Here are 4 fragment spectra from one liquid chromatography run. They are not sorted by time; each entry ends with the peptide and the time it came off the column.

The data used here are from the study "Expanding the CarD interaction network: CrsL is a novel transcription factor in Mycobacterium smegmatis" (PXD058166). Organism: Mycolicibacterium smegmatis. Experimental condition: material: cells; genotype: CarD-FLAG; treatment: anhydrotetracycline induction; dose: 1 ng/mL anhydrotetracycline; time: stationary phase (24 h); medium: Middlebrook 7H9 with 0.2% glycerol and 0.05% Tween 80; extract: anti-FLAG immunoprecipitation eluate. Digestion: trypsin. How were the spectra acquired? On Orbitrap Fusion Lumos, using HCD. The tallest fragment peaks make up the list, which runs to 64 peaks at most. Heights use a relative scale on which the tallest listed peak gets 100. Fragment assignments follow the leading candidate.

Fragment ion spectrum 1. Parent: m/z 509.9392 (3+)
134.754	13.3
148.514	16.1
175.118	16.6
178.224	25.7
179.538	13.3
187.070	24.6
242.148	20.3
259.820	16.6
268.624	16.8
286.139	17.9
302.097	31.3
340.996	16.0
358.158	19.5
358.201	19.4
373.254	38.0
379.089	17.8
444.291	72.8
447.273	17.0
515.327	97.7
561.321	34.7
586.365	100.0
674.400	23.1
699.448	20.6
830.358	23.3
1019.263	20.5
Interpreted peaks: [(175.118, "y1 +R"), (373.254, "y3 +VV"), (444.291, "y4 +A"), (515.327, "y5 +A"), (586.365, "y6 +A"), (699.448, "y7 +L"), (187.070, "b2 +AD"), (302.097, "b3 +D"), (242.148, "int AAV"), (286.139, "int DAV"), (358.158, "int IDE")]
Possible identities:
* ADDAVIDELAAAVVR | 99%
Recorded at 67.6 min

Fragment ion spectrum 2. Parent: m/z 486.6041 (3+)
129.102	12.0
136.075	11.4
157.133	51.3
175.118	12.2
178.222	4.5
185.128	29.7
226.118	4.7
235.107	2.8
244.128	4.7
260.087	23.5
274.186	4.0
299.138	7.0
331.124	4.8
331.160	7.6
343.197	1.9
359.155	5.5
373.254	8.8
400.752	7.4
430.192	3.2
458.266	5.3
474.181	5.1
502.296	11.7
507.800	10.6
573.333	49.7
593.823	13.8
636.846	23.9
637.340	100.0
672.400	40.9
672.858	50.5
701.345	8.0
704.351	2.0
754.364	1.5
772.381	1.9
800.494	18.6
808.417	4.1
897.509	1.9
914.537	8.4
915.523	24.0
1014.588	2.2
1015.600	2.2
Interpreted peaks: [(175.118, "y1 +R"), (274.186, "y2 +V"), (373.254, "y3 +V"), (502.296, "y4 +E"), (573.333, "y5 +A"), (672.400, "y6 +V"), (800.494, "y7 +K"), (400.752, "y7²⁺"), (915.523, "y8 +N[Deamidated]"), (458.266, "y8²⁺"), (1014.588, "y9 +V"), (507.800, "y9²⁺"), (593.823, "y11²⁺ +GD"), (637.340, "y12²⁺ +S"), (672.858, "y13²⁺ +A"), (185.128, "b2 +LA"), (897.509, "y8-H2O"), (157.133, "a2"), (244.128, "int N[Deamidated]K"), (260.087, "int SGD"), (331.124, "int ASGD"), (343.197, "int VN[Deamidated]K"), (359.155, "int SGDV"), (1015.600, "y9 13C")]
Possible identities:
* LASGDVN[Deamidated]KVAEVVR | 99%
Recorded at 30.8 min

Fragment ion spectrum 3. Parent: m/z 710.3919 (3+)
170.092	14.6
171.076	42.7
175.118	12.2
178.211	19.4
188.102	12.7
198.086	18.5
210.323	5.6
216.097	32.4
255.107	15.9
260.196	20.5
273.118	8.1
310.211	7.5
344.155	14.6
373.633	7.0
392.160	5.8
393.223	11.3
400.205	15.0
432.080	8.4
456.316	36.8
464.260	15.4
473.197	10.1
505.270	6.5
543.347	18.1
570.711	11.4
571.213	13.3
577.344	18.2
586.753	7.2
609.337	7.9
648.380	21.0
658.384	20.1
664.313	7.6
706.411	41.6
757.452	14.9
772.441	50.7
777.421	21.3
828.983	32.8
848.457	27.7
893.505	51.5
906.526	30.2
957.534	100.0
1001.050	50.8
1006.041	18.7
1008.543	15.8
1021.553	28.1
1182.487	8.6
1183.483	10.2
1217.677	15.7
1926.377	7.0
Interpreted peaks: [(260.196, "y2 +LK"), (456.316, "y4 +PV"), (543.347, "y5 +S"), (706.411, "y6 +Y"), (906.526, "y8 +SI"), (1021.553, "y9 +D"), (1217.677, "y11 +PV"), (609.337, "y11²⁺"), (772.441, "y14²⁺ +GRI"), (828.983, "y15²⁺ +I"), (893.505, "y16²⁺ +E"), (957.534, "y18²⁺ +GA"), (1001.050, "y19²⁺ +S"), (216.097, "b2 +[Carbamidomethyl]-AS"), (273.118, "b3 +G"), (344.155, "b4 +A"), (473.197, "b5 +E"), (400.205, "b8²⁺ +IGR"), (505.270, "b10²⁺ +IP"), (198.086, "b2-H2O"), (255.107, "b3-H2O"), (188.102, "a2"), (310.211, "int IPV")]
Possible identities:
* [Carbamidomethyl]-ASGAEIGRIPVDSIYSPVLK | 85%
Recorded at 48.0 min

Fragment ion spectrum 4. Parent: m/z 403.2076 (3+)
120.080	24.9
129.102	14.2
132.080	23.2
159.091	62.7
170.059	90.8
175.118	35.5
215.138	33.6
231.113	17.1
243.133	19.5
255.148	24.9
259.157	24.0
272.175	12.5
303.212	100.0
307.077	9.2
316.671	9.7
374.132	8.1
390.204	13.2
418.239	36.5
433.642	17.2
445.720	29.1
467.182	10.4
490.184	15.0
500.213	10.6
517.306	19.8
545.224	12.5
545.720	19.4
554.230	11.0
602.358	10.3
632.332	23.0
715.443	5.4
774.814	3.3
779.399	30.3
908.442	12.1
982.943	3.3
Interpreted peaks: [(175.118, "y1 +R"), (303.212, "y2 +K"), (418.239, "y3 +D"), (517.306, "y4 +V"), (259.157, "y4²⁺"), (632.332, "y5 +D"), (316.671, "y5²⁺"), (779.399, "y6 +F"), (390.204, "y6²⁺"), (908.442, "y7 +E"), (445.720, "y7-H2O²⁺"), (272.175, "a2"), (215.138, "int LE-CO"), (243.133, "int LE"), (120.080, "imm(F)"), (159.091, "imm(W)")]
Possible identities:
* WLEFDVDKR | 99%
Recorded at 42.0 min